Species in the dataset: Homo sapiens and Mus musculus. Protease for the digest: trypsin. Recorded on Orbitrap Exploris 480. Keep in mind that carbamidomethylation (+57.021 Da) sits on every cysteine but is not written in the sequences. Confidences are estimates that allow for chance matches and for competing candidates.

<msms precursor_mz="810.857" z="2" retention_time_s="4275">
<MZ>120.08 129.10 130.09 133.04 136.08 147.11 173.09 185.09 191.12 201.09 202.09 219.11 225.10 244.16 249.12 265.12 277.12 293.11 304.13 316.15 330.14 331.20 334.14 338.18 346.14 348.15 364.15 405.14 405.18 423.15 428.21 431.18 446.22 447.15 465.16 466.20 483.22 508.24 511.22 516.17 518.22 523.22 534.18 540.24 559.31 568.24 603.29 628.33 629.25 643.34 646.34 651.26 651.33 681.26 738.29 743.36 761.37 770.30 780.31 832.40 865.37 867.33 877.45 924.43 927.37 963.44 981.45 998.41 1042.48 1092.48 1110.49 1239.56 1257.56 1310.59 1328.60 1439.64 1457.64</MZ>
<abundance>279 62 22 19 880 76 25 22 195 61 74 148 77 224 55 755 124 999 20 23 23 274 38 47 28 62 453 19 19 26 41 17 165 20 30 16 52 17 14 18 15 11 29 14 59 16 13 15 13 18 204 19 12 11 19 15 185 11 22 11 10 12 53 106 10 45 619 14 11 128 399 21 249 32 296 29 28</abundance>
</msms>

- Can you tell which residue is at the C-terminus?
  K, that is, lysine.

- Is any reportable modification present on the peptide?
  No, none.

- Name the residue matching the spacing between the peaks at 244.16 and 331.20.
  The gap equals 87.04 and corresponds to serine (S), which has a residue mass of 87.03.

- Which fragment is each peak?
  147.11 → y1 +K
244.16 → y2 +P
331.20 → y3 +S
446.22 → y4 +D
559.31 → y5 +I
646.34 → y6 +S
761.37 → y7 +D
924.43 → y8 +Y
981.45 → y9 +G
1110.49 → y10 +E
1257.56 → y11 +F
1328.60 → y12 +A
1457.64 → y13 +E
293.11 → b2 +YE
364.15 → b3 +A
511.22 → b4 +F
129.10 → y1-18
130.09 → y1-17
428.21 → y4-18
628.33 → y6-18
743.36 → y7-18
963.44 → y9-18
1092.48 → y10-18
1239.56 → y11-18
1310.59 → y12-18
1439.64 → y13-18
346.14 → b3-18
265.12 → a2
483.22 → a4
173.09 → EA-28 internal
185.09 → SP internal
191.12 → AF-28 internal
201.09 → EA internal
219.11 → AF internal
249.12 → FE-28 internal
277.12 → FE internal
316.15 → DSI internal
330.14 → EAF-18 internal
334.14 → FEG internal
348.15 → EAF internal
405.18 → AFEG internal
423.15 → GYDS internal
431.18 → DSID internal
465.16 → EGYD internal
120.08 → imm(F)
136.08 → imm(Y)

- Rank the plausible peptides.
  YEAFEGYDSIDSPK
Certainty: 0.99

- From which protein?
  26S proteasome non-ATPase regulatory subunit 11 (PSMD11, O00231, Homo sapiens), residues 233 to 246; the same sequence is also encoded elsewhere (other genes: 1).

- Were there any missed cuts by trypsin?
  None were missed.

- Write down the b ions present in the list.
  b2, b3 and b4.